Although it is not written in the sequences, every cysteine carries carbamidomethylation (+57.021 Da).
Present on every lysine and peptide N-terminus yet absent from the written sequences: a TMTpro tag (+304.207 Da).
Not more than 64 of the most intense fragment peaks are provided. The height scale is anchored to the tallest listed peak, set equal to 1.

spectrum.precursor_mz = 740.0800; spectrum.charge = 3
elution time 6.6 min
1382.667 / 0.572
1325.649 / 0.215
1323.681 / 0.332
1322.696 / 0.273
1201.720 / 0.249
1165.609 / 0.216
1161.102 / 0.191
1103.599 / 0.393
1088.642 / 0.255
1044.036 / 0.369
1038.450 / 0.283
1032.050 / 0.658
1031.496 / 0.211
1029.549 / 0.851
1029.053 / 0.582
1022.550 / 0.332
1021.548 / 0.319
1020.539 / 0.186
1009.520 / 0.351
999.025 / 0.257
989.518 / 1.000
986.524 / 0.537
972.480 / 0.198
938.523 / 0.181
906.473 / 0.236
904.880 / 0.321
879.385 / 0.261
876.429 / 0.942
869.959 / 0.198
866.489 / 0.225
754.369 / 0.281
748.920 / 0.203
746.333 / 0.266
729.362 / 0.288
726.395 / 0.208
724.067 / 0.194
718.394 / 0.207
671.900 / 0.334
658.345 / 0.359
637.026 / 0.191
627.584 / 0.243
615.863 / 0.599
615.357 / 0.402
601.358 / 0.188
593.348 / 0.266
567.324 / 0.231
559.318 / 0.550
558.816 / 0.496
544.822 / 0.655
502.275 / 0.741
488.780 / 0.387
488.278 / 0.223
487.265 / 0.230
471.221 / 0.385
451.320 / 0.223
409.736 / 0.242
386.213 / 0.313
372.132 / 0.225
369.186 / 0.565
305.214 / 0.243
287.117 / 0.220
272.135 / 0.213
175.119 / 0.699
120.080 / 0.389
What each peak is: y8 (989.52), y7 (876.43), b6²⁺ (502.28), y1 (175.12), b8²⁺+i (615.86), y3-NH3 (369.19), b7²⁺+i (559.32), b6-NH3 (986.52), b7²⁺ (558.82), b8²⁺ (615.36), Imm-F (120.08), b9²⁺ (671.90), b15²⁺ (1022.55), y3 (386.21), y6 (729.36), whole tag (305.21), b4²⁺ (409.74), y4 (487.27), b12²⁺ (866.49), y2-NH3 (272.14), y8-NH3 (972.48)
ID: VREEGQLILFQNTPNR (very high, 99%)
Modifications: only the fixed ones
Formula: C91[13C]7H161N27[15N]2O29
Matched intensity: 42%
Bond coverage: 9 of 15
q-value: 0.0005
Protein: 85/88 kDa calcium-independent phospholipase A2 (PLA2G6, O60733)
Species: Homo sapiens
Observed mass: 2217.218 Da
Order not fixed by the main ion series: V1-E4, G5-Q6, Q11-N12, P14-N15

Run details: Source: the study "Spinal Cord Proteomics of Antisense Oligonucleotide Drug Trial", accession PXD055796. Derived from Homo sapiens. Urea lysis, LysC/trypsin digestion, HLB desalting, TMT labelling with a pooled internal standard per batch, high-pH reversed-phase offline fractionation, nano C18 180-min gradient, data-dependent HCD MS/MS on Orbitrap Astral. The digesting enzyme was trypsin. The measurements used Orbitrap Astral as the mass spectrometer and HCD for fragmentation.